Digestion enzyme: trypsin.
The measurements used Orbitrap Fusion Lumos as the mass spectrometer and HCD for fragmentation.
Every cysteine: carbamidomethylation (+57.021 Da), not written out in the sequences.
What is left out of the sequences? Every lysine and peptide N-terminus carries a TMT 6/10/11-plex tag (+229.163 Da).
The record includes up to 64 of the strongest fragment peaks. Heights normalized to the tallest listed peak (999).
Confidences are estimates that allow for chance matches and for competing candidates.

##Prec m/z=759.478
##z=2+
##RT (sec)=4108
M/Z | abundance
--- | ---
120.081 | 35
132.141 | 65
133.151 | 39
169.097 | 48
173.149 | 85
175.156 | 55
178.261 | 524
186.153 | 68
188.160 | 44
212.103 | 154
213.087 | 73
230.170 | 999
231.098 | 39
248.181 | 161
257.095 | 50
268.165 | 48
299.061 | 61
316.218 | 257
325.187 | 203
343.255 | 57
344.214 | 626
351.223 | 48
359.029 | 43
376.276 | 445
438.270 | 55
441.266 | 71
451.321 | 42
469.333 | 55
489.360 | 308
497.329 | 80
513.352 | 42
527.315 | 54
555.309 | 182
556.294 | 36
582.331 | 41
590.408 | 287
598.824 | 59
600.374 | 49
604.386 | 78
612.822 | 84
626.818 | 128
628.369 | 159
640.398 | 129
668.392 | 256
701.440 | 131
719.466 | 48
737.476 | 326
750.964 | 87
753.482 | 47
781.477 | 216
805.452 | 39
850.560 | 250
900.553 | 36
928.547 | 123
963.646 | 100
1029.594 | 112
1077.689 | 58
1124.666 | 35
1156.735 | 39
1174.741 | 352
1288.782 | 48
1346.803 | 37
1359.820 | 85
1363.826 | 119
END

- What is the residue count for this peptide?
  It contains 9 residues.

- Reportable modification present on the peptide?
  No reportable modification.

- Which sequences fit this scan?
  NPNLLFTLK - 99%

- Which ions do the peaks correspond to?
  y1 (376.276) | y2 (489.360) | y3 (590.408) | y4 (737.476) | y5 (850.560) | y6 (963.646) | y7 (1077.689) | y8 (1174.741) | b1 (344.214) | b2 (441.266) | b3 (555.309) | b4 (668.392) | b5 (781.477) | b6 (928.547) | b7 (1029.594) | y4-H2O (719.466) | y8-H2O (1156.735) | b8-H2O (1124.666) | a1 (316.218) | a3 (527.315) | a4 (640.398) | a5 (753.482) | a6 (900.553) | precursor-NH3++ (750.964) | internal PN (212.103) | internal PNL (325.187) | internal PNLL (438.270) | F immonium (120.081) | cleaved tag (230.170)

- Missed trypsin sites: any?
  None present.

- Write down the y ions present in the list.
  y1, y2, y3, y4, y5, y6, y7 and y8.